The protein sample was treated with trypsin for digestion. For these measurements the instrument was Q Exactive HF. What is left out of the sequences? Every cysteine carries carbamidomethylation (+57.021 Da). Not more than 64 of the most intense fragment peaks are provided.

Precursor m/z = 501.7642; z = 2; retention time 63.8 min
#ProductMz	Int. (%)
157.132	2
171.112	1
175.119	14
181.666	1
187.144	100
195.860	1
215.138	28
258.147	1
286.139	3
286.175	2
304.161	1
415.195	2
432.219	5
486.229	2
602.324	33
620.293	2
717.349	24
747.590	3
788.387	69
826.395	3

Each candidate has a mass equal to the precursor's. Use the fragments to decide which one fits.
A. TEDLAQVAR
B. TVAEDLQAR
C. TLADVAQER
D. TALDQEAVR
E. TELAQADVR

(C)

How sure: 99%
Identified fragments:
- a2, 187.144
- y7, 788.387
- y5, 602.324
- b2, 215.138
- y6, 717.349
- y1, 175.119
- y3, 432.219
- int. ADV, 286.139
- y4-17, 486.229
- b3, 286.175
- y3-17, 415.195
- y2, 304.161
- int. VA, 171.112